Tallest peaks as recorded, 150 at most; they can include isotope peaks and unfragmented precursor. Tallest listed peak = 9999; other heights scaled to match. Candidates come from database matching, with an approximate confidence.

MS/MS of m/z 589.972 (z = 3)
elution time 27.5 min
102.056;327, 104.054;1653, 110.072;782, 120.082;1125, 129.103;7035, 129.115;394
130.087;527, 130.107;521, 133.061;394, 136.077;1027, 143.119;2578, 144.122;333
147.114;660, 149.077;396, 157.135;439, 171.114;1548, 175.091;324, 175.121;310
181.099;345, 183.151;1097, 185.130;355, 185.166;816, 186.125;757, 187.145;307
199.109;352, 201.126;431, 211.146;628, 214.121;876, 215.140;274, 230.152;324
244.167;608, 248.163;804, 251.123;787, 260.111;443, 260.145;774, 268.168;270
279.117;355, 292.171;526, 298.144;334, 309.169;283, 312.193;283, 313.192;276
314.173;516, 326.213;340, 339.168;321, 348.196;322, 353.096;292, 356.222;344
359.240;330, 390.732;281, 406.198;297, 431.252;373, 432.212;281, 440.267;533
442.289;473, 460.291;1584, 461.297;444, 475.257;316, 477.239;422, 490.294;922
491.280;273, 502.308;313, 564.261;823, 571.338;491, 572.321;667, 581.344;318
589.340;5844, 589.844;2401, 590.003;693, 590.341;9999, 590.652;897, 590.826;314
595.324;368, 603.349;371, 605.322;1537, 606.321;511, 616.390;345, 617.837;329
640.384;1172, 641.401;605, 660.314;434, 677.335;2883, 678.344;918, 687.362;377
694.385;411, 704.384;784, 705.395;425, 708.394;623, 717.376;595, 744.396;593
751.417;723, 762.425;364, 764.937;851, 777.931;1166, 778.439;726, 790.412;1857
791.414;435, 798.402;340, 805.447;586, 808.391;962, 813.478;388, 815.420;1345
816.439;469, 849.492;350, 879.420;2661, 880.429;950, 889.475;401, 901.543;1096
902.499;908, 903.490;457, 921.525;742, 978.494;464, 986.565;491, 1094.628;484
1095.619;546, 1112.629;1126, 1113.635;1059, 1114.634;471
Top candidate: GFKSEQIVAMLRQM[Oxidation]N (prob. 80%) / GFKSEQIVAM[Oxidation]LRQMN (prob. 10%)
These differ only in where the modification sits.
Protein's organism: Acididesulfobacillus acetoxydans
Neutral mass: 1766.894 Da
Ion assignments (top candidate): Imm-E (102.056); Imm-M (104.054); Imm-F (120.082); Imm-R (129.115); y1 (133.061); b6^2 (339.168); y4 (564.261); y5-17 (660.314); b6 (677.335); b6 iso1 (678.344); b7 (790.412); b7 iso1 (791.414); y6 (808.391); y7-64 (815.420); y7 (879.420); y7 iso1 (880.429); b8 (889.475); y8 (978.494)
Probable second peptide in the scan: AVMKPIPTLYKPLPTVDLETK/4 at m/z 589.34, with y1 (147.114); b2 (171.114); y2 (248.163); y5 (605.322); b6 (640.384); y6 (704.384); y10 (1112.629); b10 (1114.634)

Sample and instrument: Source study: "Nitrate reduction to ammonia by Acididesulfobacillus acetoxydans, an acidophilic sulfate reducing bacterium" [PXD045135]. Organism(s): Acididesulfobacillus acetoxydans. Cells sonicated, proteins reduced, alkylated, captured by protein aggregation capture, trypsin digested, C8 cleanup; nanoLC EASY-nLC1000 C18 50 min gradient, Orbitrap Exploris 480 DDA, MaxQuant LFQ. Experimental condition: strain: DSM 29876; material: cells; medium: anoxic basal medium with glycerol and yeast extract; time: mid-exponential phase; treatment: sulfate as electron acceptor (20 mM sulfate). The digestion used trypsin. MS2 spectra: HCD, acquired on Orbitrap Exploris 480.